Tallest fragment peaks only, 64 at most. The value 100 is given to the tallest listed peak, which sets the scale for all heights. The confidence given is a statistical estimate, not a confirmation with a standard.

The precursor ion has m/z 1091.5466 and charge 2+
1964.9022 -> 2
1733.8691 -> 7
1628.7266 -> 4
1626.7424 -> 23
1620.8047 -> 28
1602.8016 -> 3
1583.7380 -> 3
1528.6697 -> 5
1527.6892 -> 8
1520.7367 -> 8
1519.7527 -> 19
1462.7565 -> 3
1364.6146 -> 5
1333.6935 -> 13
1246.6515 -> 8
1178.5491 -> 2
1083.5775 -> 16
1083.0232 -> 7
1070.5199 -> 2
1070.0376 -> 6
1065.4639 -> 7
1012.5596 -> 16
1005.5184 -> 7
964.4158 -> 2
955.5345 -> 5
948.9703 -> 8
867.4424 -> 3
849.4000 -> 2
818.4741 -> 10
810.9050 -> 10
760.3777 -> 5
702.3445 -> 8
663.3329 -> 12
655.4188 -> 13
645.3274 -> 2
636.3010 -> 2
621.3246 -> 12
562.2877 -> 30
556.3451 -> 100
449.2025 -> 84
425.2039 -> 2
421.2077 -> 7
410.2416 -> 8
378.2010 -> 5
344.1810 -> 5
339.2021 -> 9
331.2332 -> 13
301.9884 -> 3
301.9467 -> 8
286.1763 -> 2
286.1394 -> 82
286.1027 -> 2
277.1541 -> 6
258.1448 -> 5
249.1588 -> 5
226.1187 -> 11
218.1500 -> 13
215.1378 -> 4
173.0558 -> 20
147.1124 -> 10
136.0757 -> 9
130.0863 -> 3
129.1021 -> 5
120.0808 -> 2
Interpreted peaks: 147.1124 y1 +K; 218.1500 y2 +A; 331.2332 y3 +L; 556.3451 y5 +PQ; 655.4188 y6 +V; 818.4741 y7 +Y; 955.5345 y8 +H; 1012.5596 y9 +G; 1083.5775 y10 +A; 1246.6515 y11 +Y; 1333.6935 y12 +S; 1519.7527 y14 +GE; 760.3777 y14++; 1620.8047 y15 +T; 810.9050 y15++; 1733.8691 y16 +I; 867.4424 y16++; 948.9703 y17++ +Y; 1005.5184 y18++ +I; 173.0558 b1 +(carb)-E; 286.1394 b2 +I; 449.2025 b3 +Y; 562.2877 b4 +I; 663.3329 b5 +T; 849.4000 b7 +GE; 1364.6146 b12; 1527.6892 b13 +Y; 1626.7424 b14 +V; 129.1021 y1-H2O; 130.0863 y1-NH3; 1602.8016 y15-H2O; 645.3274 b5-H2O; 702.3445 b6-H2O; 258.1448 a2; 421.2077 a3; 1083.0232 prec-NH3++; 215.1378 IT internal; 226.1187 PQ internal; 249.1588 IY-CO internal; 277.1541 IY internal; 339.2021 PQL internal; 378.2010 YIT internal; 410.2416 PQLA internal; 136.0757 Y immonium
Possible peptides:
1. (carb)-EIYITGESYAGHYVPQLAK, probability 0.90
Mods: carbamylation on the N-terminus
Share of listed intensity explained: 89%
Bonds covered: 16 of 18
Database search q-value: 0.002
Residues the ladder does not order: G6-E7, P15-Q16

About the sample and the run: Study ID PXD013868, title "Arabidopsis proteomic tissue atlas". The sample was sourced from Arabidopsis thaliana. Experimental condition: strain: Columbia-0; genotype: wild type. Protein cleavage by trypsin. Acquired on Q Exactive HF with HCD.